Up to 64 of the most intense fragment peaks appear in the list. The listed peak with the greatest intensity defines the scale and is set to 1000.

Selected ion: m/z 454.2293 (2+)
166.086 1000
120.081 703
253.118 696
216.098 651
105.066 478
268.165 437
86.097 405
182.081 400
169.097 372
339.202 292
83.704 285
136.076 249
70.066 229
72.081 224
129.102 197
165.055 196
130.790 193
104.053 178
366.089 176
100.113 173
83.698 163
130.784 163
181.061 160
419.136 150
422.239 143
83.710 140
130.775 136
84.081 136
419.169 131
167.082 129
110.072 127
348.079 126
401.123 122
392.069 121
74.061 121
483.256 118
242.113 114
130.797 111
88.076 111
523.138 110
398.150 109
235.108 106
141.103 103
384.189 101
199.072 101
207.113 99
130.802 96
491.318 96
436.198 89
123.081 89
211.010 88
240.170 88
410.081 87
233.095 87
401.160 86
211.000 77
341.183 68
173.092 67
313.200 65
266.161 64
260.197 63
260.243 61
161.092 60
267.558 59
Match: SQPAVATSF (confidence 99%)
Modifications: none
Elemental formula: C40H62N10O14
Explained intensity: 39%
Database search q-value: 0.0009
From protein: Transcriptional activator Myb (MYB, P10242)
Position in protein: 206-214
Taxon: Homo sapiens
Neutral mass: 906.444 Da
Order not shown by the fragments: S1-Q2, P3-A4, A6-T7
Annotated peaks: 70.066 -> P immonium, 72.081 -> V immonium, 74.061 -> T immonium, 120.081 -> F immonium, 166.086 -> y1, 199.072 -> b2-NH3, 216.098 -> b2, 235.108 -> y2-H2O, 253.118 -> y2, 268.165 -> int PAV, 339.202 -> int PAVA, 384.189 -> b4, 483.256 -> b5

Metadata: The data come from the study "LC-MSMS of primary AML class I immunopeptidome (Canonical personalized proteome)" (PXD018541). The sample material stems from Homo sapiens. The sample: material: leukemic blasts; clinical group: acute myeloid leukemia; extract: MHC class I peptides. The peptides were not produced by a protease digestion step. Instrument for these spectra: Q Exactive HF.